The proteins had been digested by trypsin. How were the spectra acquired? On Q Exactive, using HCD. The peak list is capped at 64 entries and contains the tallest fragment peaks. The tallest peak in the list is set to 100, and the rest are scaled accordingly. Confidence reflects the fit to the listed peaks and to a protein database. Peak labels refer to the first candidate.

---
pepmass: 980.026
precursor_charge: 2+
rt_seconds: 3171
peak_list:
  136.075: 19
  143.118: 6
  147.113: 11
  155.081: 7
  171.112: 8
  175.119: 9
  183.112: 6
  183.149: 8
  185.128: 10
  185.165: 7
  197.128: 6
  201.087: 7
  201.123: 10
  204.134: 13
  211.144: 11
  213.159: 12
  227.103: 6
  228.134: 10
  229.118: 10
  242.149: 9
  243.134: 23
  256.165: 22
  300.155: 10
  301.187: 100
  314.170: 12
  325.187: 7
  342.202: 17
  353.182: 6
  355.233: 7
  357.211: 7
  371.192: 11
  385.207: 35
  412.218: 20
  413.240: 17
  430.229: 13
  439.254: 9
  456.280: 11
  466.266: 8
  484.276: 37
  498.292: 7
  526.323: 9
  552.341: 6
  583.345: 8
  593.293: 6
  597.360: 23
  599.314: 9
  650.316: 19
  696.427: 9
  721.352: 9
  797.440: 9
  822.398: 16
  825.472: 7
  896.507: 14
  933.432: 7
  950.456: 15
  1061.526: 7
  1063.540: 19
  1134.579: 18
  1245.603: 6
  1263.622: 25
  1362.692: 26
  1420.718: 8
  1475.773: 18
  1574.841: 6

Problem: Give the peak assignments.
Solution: 147.113 y1 +K; 204.134 y2 +G; 301.187 y3 +P; 430.229 y4 +E; 593.293 y5 +Y; 650.316 y6 +G; 721.352 y7 +A; 822.398 y8 +T; 950.456 y9 +Q; 1063.540 y10 +I; 1134.579 y11 +A; 1263.622 y12 +E; 1362.692 y13 +V; 1475.773 y14 +L; 1574.841 y15 +V; 256.165 b3 +AAL; 385.207 b4 +Q(deam); 484.276 b5 +V; 597.360 b6 +L; 696.427 b7 +V; 825.472 b8 +E; 896.507 b9 +A; 412.218 y4-H2O; 933.432 y9-NH3; 1245.603 y12-H2O; 466.266 b5-H2O; 357.211 a4; 456.280 a5; 155.081 int(PG); 185.128 int(AL); 185.165 int(VL-CO); 201.087 int(EA); 201.123 int(Q(deam)V-CO); 213.159 int(VL); 227.103 int(EP); 229.118 int(Q(deam)V); 242.149 int(IQ); 243.134 int(LQ(deam)); 300.155 int(VEA); 314.170 int(ALQ(deam)); 342.202 int(LQ(deam)V); 413.240 int(ALQ(deam)V); 136.075 immonium Y

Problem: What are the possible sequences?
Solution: {"AALQ(deam)VLVEAIQTAGYEPGK": "99%"}